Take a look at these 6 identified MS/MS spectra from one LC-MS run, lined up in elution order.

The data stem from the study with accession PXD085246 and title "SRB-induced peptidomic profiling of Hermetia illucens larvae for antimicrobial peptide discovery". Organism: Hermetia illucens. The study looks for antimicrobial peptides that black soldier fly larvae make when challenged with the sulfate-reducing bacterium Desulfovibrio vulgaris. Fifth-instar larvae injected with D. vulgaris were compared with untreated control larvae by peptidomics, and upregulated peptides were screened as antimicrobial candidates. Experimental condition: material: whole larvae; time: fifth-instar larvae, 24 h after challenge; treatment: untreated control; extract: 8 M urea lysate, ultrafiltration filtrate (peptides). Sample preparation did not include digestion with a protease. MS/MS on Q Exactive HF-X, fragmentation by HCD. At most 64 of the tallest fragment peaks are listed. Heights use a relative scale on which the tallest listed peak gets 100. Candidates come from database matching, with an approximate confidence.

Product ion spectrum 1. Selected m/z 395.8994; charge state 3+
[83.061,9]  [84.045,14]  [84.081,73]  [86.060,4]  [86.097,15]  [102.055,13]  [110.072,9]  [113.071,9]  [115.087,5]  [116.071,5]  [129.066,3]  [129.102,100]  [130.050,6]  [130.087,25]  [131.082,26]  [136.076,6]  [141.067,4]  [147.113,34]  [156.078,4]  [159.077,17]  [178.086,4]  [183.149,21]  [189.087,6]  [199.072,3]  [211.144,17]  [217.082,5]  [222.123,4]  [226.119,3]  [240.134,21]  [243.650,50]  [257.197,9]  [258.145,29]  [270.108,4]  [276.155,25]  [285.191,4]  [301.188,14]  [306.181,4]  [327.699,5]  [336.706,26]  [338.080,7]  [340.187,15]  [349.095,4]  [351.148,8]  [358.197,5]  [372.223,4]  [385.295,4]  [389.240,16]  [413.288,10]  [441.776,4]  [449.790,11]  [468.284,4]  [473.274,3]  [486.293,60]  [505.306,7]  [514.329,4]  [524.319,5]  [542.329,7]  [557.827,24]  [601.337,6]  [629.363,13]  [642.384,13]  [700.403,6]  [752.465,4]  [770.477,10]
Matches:
  ASEKKGVPLEK - very high
Formula: C52H92N14O17
Calculated monoisotopic mass: 1184.6765 Da
Mass error: -0.1 ppm
Residues whose order the peaks leave open: none
Labelled peaks: 84.045 is immonium E-H2O, 84.081 is immonium K-NH3, 86.097 is immonium L/I, 102.055 is immonium E, 129.102 is y1-H2O, 130.087 is y1-NH3, 131.082 is a2, 141.067 is b2-H2O, 147.113 is y1, 159.077 is b2, 183.149 is internal-PL-CO, 189.087 is internal-SE-CO, 199.072 is internal-SE-H2O, 211.144 is internal-PL, 217.082 is internal-SE, 243.650 is y4++, 257.197 is internal-KK, 258.145 is y2-H2O, 270.108 is b3-H2O, 276.155 is y2, 285.191 is internal-KGV, 340.187 is internal-PLE, 372.223 is y10+++, 389.240 is y3, 413.288 is internal-KKGV, 449.790 is y8++, 468.284 is y4-H2O, 473.274 is internal-SEKK, 486.293 is y4, 505.306 is y9-H2O++, 557.827 is y10++, 601.337 is b6, 642.384 is y6, 700.403 is b7, 752.465 is y7-H2O, 770.477 is y7

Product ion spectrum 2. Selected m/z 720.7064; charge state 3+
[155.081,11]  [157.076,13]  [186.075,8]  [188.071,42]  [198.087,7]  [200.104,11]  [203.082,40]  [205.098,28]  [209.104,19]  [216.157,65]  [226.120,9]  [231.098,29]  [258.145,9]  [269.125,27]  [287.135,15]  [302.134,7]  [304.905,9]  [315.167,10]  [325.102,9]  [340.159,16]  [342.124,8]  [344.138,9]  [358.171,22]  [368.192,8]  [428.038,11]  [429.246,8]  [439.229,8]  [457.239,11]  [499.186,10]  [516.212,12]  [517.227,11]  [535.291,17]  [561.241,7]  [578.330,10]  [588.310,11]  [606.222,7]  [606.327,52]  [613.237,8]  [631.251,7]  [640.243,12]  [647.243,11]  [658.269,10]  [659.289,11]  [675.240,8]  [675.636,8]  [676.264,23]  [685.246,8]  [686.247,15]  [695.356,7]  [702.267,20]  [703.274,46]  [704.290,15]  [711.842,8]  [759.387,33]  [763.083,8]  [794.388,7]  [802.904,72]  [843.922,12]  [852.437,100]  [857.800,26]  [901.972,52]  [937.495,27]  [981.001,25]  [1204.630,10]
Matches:
  AGASAVVSGANASSKGKRPNETT - high
Formula: C87H150N30O34
Calculated monoisotopic mass: 2159.0931 Da
Mass error: +2.0 ppm
Residues whose order the peaks leave open: A1-A3, G9-A10, N11-A12, S13-T23
Labelled peaks: 200.104 is b3, 258.145 is internal-SAV, 269.125 is b4-H2O, 287.135 is b4, 315.167 is internal-VSGA, 340.159 is b5-H2O, 358.171 is b5, 429.246 is a6, 439.229 is b6-H2O, 457.239 is b6, 695.356 is y13++, 759.387 is y15++, 794.388 is y16-NH3++, 802.904 is y16++, 843.922 is y17-NH3++, 852.437 is y17++, 901.972 is y18++, 937.495 is y19++, 981.001 is y20++, 1204.630 is y11

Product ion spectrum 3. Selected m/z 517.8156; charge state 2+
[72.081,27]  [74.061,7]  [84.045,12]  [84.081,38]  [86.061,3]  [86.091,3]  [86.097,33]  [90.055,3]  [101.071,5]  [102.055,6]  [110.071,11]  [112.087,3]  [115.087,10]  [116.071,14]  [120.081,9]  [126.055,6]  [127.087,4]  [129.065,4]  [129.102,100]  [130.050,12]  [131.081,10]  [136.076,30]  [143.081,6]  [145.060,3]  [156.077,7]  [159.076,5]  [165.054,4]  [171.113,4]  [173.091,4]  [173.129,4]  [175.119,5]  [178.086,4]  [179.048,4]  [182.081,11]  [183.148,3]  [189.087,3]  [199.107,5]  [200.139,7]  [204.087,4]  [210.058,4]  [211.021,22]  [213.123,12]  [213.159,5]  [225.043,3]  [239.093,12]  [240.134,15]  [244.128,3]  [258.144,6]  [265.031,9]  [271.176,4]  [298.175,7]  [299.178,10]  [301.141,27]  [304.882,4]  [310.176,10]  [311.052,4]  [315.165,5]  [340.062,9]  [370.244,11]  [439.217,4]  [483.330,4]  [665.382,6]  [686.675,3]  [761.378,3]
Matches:
  AAKVIIEKY - very high
Formula: C49H83N11O13
Calculated monoisotopic mass: 1033.6172 Da
Mass error: -0.5 ppm
Residues whose order the peaks leave open: none
Labelled peaks: 72.081 is immonium V, 84.045 is immonium E-H2O, 84.081 is immonium K-NH3, 86.097 is immonium L/I, 102.055 is immonium E, 115.087 is a2, 136.076 is immonium Y, 143.081 is b2, 182.081 is y1, 271.176 is b3, 310.176 is y2, 370.244 is b4, 439.217 is y3, 483.330 is b5, 665.382 is y5

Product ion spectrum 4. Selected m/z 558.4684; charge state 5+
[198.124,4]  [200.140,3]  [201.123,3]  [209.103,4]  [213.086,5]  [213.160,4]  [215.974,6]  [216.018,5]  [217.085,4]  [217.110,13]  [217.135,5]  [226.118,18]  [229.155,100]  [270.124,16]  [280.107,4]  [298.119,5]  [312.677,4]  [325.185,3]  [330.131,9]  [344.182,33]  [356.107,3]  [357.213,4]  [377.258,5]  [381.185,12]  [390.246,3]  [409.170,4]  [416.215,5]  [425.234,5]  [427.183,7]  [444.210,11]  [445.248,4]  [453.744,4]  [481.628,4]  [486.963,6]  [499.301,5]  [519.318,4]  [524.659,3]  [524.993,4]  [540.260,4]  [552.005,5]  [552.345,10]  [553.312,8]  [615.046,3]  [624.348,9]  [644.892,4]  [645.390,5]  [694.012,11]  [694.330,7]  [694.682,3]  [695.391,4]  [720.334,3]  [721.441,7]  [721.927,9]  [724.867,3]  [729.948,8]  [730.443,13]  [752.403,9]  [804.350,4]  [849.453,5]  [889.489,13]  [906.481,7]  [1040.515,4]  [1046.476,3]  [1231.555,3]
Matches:
  EWNAAHPEEEREYIQGPGAAYKRS - high
Formula: C122H178N36O40
Calculated monoisotopic mass: 2787.3001 Da
Mass error: +2.0 ppm
Residues whose order the peaks leave open: E1-H6, P7-Q15, K22-S24
Labelled peaks: 298.119 is b2-H2O, 312.677 is y5++, 390.246 is y3, 425.234 is y8++, 453.744 is y9++, 553.312 is y4, 624.348 is y5, 694.012 is y18+++, 695.391 is y6, 752.403 is y7, 849.453 is y8, 906.481 is y9, 1040.515 is y18++

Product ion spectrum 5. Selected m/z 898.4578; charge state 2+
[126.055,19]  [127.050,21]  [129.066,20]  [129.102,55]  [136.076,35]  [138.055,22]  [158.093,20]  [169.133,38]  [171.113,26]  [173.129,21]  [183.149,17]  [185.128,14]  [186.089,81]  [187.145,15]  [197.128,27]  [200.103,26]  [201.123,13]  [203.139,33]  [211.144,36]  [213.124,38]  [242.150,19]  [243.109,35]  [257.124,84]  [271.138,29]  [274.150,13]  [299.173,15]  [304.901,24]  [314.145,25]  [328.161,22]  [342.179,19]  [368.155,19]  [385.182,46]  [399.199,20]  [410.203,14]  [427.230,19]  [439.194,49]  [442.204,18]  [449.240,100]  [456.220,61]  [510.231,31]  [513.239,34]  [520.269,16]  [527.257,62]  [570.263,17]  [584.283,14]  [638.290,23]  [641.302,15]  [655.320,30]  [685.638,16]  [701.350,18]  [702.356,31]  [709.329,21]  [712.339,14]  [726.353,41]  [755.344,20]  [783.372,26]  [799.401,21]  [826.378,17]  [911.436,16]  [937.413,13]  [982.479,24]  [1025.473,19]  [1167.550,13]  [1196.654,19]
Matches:
  NAAQAAQAGQAGQAGQGLAL - very high
Formula: C73H122N26O27
Calculated monoisotopic mass: 1794.8973 Da
Mass error: +2.1 ppm
Residues whose order the peaks leave open: N1-A2, G12-Q13, A14-L18, A19-L20
Labelled peaks: 158.093 is a2, 185.128 is y2-H2O, 186.089 is b2, 203.139 is y2, 242.150 is internal-GLA, 243.109 is internal-GQG, 257.124 is b3, 271.138 is internal-AAQ, 299.173 is internal-QGL, 314.145 is internal-GQAG, 328.161 is internal-AQAG, 342.179 is internal-AAQA, 368.155 is b4-NH3, 385.182 is b4, 399.199 is internal-QAAQ, 439.194 is b5-NH3, 456.220 is b5, 510.231 is b6-NH3, 527.257 is b6, 638.290 is b7-NH3, 655.320 is b7, 709.329 is b8-NH3, 726.353 is b8, 783.372 is b9, 911.436 is b10, 982.479 is b11, 1167.550 is b13

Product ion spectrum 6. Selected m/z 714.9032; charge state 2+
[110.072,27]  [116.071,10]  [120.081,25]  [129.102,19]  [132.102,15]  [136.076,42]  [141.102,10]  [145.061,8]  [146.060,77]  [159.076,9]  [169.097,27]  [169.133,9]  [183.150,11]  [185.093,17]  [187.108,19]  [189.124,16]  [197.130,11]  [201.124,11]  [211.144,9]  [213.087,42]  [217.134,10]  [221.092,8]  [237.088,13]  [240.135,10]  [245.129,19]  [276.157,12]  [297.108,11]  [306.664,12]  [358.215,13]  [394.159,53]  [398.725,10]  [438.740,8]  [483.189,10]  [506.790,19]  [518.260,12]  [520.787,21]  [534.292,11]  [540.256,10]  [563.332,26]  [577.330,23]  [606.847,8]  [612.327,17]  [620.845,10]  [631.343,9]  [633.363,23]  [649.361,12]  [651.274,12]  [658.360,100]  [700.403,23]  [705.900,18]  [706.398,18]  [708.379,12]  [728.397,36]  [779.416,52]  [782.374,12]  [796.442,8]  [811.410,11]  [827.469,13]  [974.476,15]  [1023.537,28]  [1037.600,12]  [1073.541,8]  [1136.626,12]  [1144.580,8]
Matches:
  (+42.01)-AARRDIAPFLSGL - very high
Formula: C64H105N19O18
Calculated monoisotopic mass: 1427.7885 Da
Mass error: +2.3 ppm
Residues whose order the peaks leave open: A1-A2, R3-D5, I6-A7, P8-F9
Labelled peaks: 120.081 is immonium F, 132.102 is y1, 185.093 is b2, 189.124 is y2, 276.157 is y3, 358.215 is internal-PFL, 398.725 is b7++, 438.740 is b8-NH3++, 520.787 is b9++, 577.330 is b10++, 612.327 is b5, 620.845 is b11++, 633.363 is y6, 649.361 is b12++, 705.900 is parent-H2O++, 706.398 is parent-NH3++, 708.379 is b6-NH3, 779.416 is b7-NH3, 796.442 is b7, 1023.537 is b9-NH3, 1136.626 is b10-NH3